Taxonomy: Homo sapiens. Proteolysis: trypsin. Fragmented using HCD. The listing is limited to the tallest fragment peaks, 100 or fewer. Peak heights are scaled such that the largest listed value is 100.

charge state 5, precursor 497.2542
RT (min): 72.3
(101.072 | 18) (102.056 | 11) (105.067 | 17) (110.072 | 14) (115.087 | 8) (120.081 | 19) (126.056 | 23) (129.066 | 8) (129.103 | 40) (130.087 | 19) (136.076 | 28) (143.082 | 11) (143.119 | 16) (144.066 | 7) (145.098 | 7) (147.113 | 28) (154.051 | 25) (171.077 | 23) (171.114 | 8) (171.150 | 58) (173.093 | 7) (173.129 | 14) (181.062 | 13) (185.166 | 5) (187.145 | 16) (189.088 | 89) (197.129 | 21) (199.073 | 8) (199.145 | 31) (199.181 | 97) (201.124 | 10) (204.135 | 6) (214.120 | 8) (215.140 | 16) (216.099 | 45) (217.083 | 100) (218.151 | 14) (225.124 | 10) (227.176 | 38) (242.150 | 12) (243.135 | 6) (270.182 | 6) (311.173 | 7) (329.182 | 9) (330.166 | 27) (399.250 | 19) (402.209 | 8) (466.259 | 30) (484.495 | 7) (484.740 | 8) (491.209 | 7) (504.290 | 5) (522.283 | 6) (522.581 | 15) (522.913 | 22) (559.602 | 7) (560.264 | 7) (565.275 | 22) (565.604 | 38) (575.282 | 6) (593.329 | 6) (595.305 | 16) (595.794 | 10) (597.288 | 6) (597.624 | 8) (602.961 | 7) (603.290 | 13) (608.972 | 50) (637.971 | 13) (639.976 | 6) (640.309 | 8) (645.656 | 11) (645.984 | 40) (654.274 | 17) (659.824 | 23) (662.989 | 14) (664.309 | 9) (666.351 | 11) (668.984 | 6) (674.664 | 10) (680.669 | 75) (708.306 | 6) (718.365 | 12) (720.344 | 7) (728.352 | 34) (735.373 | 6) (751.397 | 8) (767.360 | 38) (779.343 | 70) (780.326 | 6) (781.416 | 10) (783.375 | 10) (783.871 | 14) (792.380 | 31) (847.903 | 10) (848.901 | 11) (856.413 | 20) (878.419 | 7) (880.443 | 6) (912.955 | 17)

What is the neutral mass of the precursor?
2481.235 Da, calculated as (m/z − 1.00728) × 5.

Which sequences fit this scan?
SELLSQLQQHEEESRAQRDAK - 99%

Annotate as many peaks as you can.
101.07,imm(Q)
102.06,imm(E)
110.07,imm(H)
129.10,y1-H2O
130.09,y1-NH3
147.11,y1
189.09,a2
199.07,b2-H2O
201.12,y2-NH3
217.08,b2
218.15,y2
311.17,y8^3
329.18,internal-LSQ
330.17,b3
466.26,y8^2
595.31,y10^2
608.97,y15^3
659.82,y11^2
680.67,y17^3
718.37,y18^3
728.35,y12^2
767.36,b13-H2O^2
783.38,y13-H2O^2
783.87,y13-NH3^2
792.38,y13^2
847.90,y14-NH3^2
856.41,y14^2
912.96,y15^2

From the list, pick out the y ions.
y1, y2, y8, y10, y11, y12, y13, y14, y15, y17 and y18.

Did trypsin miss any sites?
The number of missed sites is 2: after R15 and R18.